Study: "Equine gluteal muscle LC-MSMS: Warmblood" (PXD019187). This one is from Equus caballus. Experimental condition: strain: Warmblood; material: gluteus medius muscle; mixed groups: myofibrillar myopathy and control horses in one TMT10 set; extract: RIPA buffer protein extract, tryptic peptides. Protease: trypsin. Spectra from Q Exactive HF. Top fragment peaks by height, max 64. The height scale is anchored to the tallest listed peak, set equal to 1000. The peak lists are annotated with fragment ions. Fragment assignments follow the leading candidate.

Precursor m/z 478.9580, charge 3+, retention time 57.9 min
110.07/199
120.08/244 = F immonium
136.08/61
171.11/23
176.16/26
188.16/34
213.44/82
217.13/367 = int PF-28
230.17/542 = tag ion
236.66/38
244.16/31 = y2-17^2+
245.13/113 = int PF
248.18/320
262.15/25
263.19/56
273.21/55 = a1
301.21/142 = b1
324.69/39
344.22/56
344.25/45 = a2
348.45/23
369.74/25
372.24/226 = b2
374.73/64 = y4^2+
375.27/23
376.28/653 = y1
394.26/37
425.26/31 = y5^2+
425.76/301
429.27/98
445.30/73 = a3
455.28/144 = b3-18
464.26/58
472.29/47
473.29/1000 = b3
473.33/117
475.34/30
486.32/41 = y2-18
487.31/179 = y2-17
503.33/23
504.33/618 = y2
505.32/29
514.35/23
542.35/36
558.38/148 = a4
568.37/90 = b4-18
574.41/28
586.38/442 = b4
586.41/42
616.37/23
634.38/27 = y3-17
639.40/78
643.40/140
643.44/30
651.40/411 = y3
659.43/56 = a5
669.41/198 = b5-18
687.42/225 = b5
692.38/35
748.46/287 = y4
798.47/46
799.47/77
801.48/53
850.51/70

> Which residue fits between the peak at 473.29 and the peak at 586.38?
Gap: 113.09 | Match: leucine or isoleucine (L/I) | Residue mass: 113.08

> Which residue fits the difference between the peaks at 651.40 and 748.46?
Gap: 97.06 | Match: proline (P) | Residue mass: 97.05

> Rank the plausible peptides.
[TMT6plex]-AATITPFQK[TMT6plex] (prob. 0.99)